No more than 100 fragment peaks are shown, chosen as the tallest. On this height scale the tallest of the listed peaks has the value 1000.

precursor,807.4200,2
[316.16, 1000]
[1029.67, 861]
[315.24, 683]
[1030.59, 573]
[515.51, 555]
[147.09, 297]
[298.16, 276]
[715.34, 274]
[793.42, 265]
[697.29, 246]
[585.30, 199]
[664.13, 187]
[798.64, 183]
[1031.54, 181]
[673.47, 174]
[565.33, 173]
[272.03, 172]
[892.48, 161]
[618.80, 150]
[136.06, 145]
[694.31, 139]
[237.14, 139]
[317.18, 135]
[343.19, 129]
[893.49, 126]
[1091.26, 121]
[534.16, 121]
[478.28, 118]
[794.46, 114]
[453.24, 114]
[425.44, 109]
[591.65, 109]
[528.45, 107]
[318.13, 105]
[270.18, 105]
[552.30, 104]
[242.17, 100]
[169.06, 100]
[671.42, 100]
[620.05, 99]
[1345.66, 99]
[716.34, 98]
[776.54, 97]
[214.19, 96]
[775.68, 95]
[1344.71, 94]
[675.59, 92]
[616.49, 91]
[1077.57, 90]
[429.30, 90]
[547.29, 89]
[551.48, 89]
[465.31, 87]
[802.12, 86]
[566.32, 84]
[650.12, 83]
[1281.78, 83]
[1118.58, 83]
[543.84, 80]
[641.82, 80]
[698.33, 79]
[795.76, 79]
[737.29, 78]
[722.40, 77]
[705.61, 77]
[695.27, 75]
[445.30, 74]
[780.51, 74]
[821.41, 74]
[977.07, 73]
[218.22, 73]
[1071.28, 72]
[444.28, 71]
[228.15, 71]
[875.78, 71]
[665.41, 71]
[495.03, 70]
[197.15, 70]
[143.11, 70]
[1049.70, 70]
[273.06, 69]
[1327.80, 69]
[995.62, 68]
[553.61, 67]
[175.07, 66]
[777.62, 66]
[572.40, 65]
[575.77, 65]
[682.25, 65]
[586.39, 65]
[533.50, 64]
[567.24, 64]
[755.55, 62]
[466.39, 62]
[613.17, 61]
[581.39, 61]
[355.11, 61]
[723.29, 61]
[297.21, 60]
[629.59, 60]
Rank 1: VGLPW[Dioxidation]HVVESYPAK, high
Chemical formula: C76H112N18O21 | Theoretical neutral mass: 1612.8249 Da | Precursor mass error: +0.3 ppm | Explained intensity: 43% | Cleavages seen: 10 of 13 | From protein: Glucanase (Ccel_0732, B8I7V4) | Residues: 45-58 | Protein's organism: Ruminiclostridium cellulolyticum | Order taken from the database: V1-L3, P4-W5
Peak labels: Y immonium 136.06, y1 147.09, y2 218.22, a3 242.17, b3 270.18, y3-H2O 297.21, y3-NH3 298.16, y3 315.24, y4 478.28, y9^2+ 515.51, y5-H2O 547.29, y5 565.33, y5 13C 566.32, b5 585.30, b5 13C 586.39, y6 694.31, y6 13C 695.27, b6 722.40, y7 793.42, y7 13C 794.46, p-H2O^2+ 798.64, b7 821.41, y8 892.48, y9 1029.67, y9 13C 1030.59, b10-H2O 1118.58, y11 1344.71, y11 13C 1345.66

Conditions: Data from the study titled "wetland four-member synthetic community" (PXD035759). The sample: organism: Ruminiclostridium cellulolyticum + Desulfovibrio vulgaris + Methanospirillum hungatei + Methanosaeta concilii; strain: H10 + Hildenborough + JF-1 + GP6; material: cells (quad-culture cell pellet); medium: modified VM medium with 10 g/L cellulose. Proteins were cut into peptides with trypsin. Acquired on LTQ Orbitrap Elite with HCD. Fragments were measured at unit resolution, so match them within 0.5 m/z.